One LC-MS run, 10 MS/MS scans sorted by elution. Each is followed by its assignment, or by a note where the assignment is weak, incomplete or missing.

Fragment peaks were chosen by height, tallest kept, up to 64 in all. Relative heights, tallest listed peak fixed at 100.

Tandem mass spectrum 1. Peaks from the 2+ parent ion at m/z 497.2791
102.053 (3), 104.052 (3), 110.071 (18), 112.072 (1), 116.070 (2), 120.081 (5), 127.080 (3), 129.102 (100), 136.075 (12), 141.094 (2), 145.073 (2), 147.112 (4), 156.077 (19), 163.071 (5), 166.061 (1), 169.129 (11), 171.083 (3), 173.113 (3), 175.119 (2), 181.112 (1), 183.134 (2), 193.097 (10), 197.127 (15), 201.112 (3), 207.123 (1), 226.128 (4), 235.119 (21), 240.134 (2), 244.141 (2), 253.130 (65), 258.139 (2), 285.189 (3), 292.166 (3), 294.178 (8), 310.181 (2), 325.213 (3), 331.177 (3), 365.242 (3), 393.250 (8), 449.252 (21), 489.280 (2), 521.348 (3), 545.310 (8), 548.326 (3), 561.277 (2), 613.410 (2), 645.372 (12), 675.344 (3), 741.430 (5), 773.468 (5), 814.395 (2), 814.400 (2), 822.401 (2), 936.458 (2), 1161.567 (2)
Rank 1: GYKPVPVPH - confident
Modified residues: none
Formula: C48H72N12O11
Precursor neutral mass: 992.544 Da
Assignments:
110.071 → imm H
136.075 → imm Y
156.077 → y_1
193.097 → a_2
197.127 → int. PV
235.119 → y_2-H2O
253.130 → y_2
292.166 → int. YK
331.177 → b_3-H2O
393.250 → int. PVPV
449.252 → y_4
545.310 → b_5
645.372 → y_6
741.430 → b_7
773.468 → y_7

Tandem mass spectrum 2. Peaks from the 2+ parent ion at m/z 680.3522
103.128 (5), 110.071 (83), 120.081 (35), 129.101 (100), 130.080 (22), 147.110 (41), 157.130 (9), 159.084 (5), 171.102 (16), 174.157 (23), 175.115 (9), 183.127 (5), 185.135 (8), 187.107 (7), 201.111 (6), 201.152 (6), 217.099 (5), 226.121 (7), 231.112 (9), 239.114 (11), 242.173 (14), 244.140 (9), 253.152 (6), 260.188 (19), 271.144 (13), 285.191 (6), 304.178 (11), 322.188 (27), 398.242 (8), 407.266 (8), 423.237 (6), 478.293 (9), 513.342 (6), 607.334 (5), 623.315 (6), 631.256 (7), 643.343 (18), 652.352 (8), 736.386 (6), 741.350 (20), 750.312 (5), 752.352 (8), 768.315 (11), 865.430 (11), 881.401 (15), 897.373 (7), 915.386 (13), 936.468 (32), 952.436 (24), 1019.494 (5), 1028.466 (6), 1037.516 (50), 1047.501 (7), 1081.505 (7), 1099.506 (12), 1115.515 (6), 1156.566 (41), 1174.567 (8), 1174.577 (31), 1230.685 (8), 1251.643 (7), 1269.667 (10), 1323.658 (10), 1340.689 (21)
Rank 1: ALHTAEEEAFLK selected as M+1 - confident
Modified residues: none
Formula: C61H95N15O20
Precursor neutral mass: 1358.690 Da (M+1 peak)
Assignments:
110.071 → imm H
120.081 → imm F
129.101 → y_1-H2O
239.114 → int. HT
304.178 → b_3-H2O
322.188 → b_3
407.266 → y_3
423.237 → b_4
623.315 → b_6
736.386 → y_6
752.352 → b_7
865.430 → y_7
881.401 → b_8
936.468 → y_8
952.436 → b_9
1037.516 → y_9
1081.505 → b_10-H2O
1099.506 → b_10
1156.566 → y_10-H2O
1174.577 → y_10

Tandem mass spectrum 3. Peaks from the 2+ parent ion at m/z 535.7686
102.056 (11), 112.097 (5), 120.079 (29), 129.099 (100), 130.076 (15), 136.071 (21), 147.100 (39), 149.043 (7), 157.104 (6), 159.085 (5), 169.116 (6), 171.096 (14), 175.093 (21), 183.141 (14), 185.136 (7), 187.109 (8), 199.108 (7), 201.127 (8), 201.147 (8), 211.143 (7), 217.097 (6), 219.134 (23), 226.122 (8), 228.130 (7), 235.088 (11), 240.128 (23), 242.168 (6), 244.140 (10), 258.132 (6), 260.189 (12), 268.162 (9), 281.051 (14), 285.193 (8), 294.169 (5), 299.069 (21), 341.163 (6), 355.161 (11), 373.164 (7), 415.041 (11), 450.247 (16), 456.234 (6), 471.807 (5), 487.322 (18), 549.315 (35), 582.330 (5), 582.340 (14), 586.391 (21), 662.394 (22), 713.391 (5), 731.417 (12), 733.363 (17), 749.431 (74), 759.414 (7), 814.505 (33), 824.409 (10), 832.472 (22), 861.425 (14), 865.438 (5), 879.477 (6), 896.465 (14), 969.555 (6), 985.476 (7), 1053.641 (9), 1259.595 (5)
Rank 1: SSM(ox)SLVRQF - confident
Modified residues: oxidation on M3
Formula: C45H75N13O15S
Precursor neutral mass: 1069.523 Da
Assignments:
120.079 → imm F
450.247 → y_3
549.315 → y_4
662.394 → y_5
713.391 → b_7-CH4SO
731.417 → y_6-H2O
749.431 → y_6
832.472 → y_7-CH4SO
896.465 → y_7

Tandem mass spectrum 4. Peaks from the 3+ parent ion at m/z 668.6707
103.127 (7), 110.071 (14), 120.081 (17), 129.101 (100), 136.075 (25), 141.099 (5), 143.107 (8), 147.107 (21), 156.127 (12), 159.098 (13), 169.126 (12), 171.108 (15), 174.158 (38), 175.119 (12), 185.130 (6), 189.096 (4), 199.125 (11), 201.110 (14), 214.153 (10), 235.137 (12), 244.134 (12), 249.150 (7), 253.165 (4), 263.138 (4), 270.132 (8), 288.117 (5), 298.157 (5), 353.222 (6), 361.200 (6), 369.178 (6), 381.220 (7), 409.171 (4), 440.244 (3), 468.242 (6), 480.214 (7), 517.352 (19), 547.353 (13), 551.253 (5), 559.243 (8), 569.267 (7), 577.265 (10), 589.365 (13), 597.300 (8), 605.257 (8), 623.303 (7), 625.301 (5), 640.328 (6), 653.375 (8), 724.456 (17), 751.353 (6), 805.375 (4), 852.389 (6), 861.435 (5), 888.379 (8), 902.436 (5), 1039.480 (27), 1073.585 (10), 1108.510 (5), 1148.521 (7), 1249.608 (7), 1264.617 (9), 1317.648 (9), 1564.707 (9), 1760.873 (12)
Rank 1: QLPVADEPLPHEVDETGR selected as M+2 - possible
Precursor neutral mass: 2002.990 Da (M+2 peak)
Assignments:
110.071 → imm H
175.119 → y_1
214.153 → a_2
559.243 → y_5-H2O
577.265 → y_5
625.301 → y_11++
805.375 → y_7
1039.480 → y_9
1249.608 → y_11
1564.707 → y_14
1760.873 → y_16

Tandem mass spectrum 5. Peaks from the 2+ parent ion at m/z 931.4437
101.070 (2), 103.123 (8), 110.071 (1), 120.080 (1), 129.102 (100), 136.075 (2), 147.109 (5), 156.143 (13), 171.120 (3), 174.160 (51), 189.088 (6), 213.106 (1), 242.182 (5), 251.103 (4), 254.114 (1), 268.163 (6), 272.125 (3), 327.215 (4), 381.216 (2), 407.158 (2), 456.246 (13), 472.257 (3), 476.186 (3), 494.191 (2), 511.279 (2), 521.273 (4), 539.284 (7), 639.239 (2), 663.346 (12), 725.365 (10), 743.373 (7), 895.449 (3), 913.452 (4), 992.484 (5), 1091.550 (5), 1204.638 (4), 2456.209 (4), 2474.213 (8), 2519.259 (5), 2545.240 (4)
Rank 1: DYQSYIVNSQPGQYAK selected as M+1 - probable
Modified residues: none
Formula: C83H121N21O28
Precursor neutral mass: 1860.873 Da (M+1 peak)
Assignments:
101.070 → imm Q
129.102 → y_1-H2O
136.075 → imm Y
251.103 → a_2
381.216 → y_3
407.158 → b_3
494.191 → b_4
639.239 → b_5-H2O
663.346 → y_6
992.484 → y_9
1091.550 → y_10
1204.638 → y_11

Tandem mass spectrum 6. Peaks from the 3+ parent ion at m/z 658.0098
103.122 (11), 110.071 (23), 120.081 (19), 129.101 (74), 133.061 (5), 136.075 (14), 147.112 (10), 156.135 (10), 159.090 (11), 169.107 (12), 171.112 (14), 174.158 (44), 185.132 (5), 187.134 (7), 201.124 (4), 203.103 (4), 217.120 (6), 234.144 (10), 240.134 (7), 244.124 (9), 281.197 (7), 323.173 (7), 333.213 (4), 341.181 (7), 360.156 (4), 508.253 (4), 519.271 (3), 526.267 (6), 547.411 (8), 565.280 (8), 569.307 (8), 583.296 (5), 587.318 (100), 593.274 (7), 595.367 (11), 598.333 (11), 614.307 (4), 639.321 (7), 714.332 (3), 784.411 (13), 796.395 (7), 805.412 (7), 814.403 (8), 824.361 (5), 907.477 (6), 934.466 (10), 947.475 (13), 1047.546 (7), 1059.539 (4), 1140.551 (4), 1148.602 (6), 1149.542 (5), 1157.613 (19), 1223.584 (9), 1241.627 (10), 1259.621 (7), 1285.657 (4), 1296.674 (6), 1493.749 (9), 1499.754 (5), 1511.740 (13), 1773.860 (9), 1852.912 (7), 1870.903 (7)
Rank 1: TPFDPKHTIESTFHVSK selected as M+1 - probable
Modified residues: none
Formula: C90H135N23O27
Precursor neutral mass: 1971.008 Da (M+1 peak)
Assignments:
110.071 → imm H
120.081 → imm F
129.101 → y_1-H2O
147.112 → y_1
171.112 → a_2
217.120 → y_2-NH3
234.144 → y_2
333.213 → y_3
341.181 → int. DPK
360.156 → int. PFD
519.271 → b_9++
805.412 → y_7
934.466 → y_8
1047.546 → y_9
1148.602 → y_10
1149.542 → b_10-NH3
1285.657 → y_11
1493.749 → y_13-NH3
1852.912 → y_16-NH3

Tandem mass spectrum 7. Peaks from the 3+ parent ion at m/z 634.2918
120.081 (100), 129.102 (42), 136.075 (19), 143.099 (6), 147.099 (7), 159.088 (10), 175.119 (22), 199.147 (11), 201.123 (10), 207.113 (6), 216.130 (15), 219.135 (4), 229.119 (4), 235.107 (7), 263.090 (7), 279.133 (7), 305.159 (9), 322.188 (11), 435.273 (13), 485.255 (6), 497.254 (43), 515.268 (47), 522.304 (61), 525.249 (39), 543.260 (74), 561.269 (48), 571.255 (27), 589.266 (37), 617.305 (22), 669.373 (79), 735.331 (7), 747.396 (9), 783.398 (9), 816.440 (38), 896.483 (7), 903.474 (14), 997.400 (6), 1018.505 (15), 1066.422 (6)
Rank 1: SKFENEM(ox)DSFFSLFR selected as M+1 - confident
Modified residues: oxidation on M7
Formula: C86H122N20O27S
Precursor neutral mass: 1899.854 Da (M+1 peak)
Assignments:
120.081 → imm F
175.119 → y_1
201.123 → int. SL
207.113 → int. SF-CO
235.107 → int. SF
305.159 → y_2-NH3
322.188 → y_2
435.273 → y_3
522.304 → y_4
589.266 → b_5-NH3
669.373 → y_5
735.331 → b_6
816.440 → y_6
903.474 → y_7
997.400 → b_8
1018.505 → y_8
1066.422 → b_9-H2O

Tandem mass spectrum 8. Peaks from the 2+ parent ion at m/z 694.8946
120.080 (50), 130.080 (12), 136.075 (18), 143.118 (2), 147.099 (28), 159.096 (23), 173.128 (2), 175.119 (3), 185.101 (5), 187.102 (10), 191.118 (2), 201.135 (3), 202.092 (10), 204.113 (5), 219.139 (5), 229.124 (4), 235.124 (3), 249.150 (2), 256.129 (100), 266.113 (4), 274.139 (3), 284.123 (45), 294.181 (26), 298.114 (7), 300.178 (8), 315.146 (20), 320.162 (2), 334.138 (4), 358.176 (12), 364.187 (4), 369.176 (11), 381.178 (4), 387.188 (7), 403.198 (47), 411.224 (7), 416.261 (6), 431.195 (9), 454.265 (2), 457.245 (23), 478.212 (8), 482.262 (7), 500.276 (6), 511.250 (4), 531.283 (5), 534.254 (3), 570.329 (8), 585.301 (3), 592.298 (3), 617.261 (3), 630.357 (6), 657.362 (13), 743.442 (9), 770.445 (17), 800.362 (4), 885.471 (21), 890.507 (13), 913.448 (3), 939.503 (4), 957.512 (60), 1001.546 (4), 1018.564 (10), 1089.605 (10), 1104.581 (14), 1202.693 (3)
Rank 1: SVLAQFLVDAGIR - confident
Modified residues: none
Formula: C63H105N17O18
Precursor neutral mass: 1387.775 Da
Assignments:
120.080 → imm F
175.119 → y_1
416.261 → y_4
482.262 → b_5-NH3
531.283 → y_5
630.357 → y_6
743.442 → y_7
890.507 → y_8
1001.546 → y_9-NH3
1018.564 → y_9
1089.605 → y_10
1202.693 → y_11

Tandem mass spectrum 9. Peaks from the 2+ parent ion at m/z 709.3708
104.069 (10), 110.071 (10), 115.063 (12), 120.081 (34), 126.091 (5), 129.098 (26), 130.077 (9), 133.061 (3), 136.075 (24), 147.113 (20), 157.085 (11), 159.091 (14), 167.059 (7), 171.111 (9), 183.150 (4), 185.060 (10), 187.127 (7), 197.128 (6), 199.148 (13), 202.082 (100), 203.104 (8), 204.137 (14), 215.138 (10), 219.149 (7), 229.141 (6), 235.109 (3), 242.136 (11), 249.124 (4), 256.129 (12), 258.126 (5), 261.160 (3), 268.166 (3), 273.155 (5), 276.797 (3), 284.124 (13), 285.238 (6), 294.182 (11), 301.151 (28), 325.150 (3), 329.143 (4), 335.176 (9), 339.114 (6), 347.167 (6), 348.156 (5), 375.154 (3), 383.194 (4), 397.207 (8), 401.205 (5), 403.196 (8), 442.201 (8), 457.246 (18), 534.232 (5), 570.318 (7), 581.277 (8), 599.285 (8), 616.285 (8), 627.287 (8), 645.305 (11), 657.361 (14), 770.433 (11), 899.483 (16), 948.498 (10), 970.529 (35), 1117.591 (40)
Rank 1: no reliable match
Precursor neutral mass: 1416.727 Da

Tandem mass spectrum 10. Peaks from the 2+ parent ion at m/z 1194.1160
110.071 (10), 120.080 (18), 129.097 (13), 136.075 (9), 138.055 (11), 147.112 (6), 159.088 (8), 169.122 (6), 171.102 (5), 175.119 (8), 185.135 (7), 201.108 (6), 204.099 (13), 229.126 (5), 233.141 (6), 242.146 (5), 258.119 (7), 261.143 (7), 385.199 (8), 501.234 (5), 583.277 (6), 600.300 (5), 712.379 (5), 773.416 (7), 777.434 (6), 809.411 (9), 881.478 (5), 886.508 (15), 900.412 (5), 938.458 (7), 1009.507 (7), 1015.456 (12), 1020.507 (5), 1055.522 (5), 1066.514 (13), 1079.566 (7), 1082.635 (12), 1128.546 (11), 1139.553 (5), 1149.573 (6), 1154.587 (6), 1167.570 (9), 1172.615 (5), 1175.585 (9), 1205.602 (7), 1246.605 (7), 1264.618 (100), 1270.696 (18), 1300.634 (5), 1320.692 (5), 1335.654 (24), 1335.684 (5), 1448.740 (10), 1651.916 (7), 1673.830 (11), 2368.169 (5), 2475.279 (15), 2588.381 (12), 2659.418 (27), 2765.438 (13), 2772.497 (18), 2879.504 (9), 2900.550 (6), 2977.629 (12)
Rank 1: LDVGIDVPEQFQYAVGNVFFK selected as M+2 - possible
Precursor neutral mass: 2386.217 Da (M+2 peak)
Assignments:
120.080 → imm F
136.075 → imm Y
147.112 → y_1
712.379 → b_7
881.478 → y_8
1020.507 → y_18-H2O++
1172.615 → y_10
1673.830 → y_14

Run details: Enzyme: trypsin.